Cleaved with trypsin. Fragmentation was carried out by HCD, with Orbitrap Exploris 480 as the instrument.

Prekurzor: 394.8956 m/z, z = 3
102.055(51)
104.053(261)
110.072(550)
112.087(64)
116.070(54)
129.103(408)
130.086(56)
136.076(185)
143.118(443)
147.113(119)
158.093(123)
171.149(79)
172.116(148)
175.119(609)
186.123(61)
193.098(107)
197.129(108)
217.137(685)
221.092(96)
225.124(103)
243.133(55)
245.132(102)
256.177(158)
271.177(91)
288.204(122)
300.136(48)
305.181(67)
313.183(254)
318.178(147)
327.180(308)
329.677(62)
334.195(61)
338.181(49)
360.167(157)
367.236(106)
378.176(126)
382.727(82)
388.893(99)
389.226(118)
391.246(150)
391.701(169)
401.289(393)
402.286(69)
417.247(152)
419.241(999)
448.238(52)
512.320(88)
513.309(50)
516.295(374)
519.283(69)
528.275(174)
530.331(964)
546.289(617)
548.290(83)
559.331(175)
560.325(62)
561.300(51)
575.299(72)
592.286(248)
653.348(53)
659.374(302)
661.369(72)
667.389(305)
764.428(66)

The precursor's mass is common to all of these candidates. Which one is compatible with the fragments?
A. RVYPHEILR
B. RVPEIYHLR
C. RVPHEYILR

Answer: A
Matching b and y ions: 14 for A, 4 for B and 6 for C.

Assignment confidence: 0.99
Peak labels: [(419.241, "b3"), (530.331, "y4"), (175.119, "y1"), (110.072, "imm H"), (401.289, "y3"), (516.295, "b4"), (327.180, "b5(2+)"), (667.389, "y5"), (136.076, "imm Y"), (391.701, "b6(2+)"), (256.177, "b2"), (391.246, "a3"), (318.178, "b5-H2O(2+)"), (158.093, "y1-NH3"), (288.204, "y2"), (389.226, "prec-NH3(3+)"), (225.124, "EI-H2O internal"), (388.893, "prec-H2O(3+)"), (271.177, "y2-NH3"), (512.320, "y4-H2O"), (382.727, "y6(2+)"), (112.087, "imm R-NH3"), (334.195, "y5(2+)"), (243.133, "EI internal"), (653.348, "b5"), (448.238, "b7(2+)"), (102.055, "imm E"), (513.309, "y4-NH3")]